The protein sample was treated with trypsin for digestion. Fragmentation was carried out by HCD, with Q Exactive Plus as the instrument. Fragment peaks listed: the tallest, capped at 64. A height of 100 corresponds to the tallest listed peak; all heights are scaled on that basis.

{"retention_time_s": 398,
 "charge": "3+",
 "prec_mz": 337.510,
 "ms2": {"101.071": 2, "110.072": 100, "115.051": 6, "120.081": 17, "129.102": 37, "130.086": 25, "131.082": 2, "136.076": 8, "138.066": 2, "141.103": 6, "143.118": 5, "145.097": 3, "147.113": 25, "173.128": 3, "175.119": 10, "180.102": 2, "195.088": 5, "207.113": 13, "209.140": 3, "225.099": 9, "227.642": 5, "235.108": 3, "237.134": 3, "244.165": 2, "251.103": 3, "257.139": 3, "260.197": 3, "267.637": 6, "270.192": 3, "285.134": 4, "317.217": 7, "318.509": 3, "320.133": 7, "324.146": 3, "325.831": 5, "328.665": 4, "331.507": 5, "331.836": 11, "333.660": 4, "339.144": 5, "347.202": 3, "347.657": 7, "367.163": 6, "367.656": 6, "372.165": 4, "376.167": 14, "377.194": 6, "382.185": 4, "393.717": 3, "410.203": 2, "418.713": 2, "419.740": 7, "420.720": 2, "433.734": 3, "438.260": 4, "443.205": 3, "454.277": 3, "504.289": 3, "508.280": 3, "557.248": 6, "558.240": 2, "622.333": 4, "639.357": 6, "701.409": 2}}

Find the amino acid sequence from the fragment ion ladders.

The precursor is at m/z 337.510, its charge is 3+, and its neutral mass is 1009.508 Da.

Reading the y ions from the C-terminus, with water plus a proton (19.018) as the start:
y1 147.113: +128.095 = K
y2 260.197: +113.084 = L/I
y3 317.217: +57.020 = G
y4 454.277: +137.060 = H
y6 639.357: +185.080 = possibly A + N, or G + Q
The whole peptide (MH+) lies 371.16 above the last y ion, matching a gap, not read here

b ions: N-terminus first, starting mass one proton (1.007):
b2 225.099: +224.092 = possibly H + S
b3 372.165: +147.066 = F
b4 443.205: +71.040 = A
b5 557.248: +114.043 = N

Combined: {224.092}FANHGLK. These steps give only the mass of each gap. Each L may be isoleucine.

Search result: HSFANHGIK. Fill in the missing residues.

HS accounts for the 224.092 gap (calc. 224.091).
Peptide mass: 1009.509 Da (calculated).

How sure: 0.99
Interpreted peaks: immonium H 110.072, y1-H2O 129.102, y1-NH3 130.086, y1 147.113, immonium F 120.081, b7^2+ 376.167, int SF-CO 207.113, parent-NH3^3+ 331.836, b2 225.099, y3 317.217, b6^2+ 347.657, b5 557.248, b7-NH3^2+ 367.656, b7-H2O^2+ 367.163, y6 639.357, b6-NH3^2+ 339.144, y4^2+ 227.642, int HG 195.088, parent-H2O^3+ 331.507, b3 372.165, y6-NH3 622.333, y4 454.277, b4 443.205, int SF 235.108, y7^2+ 393.717, y2 260.197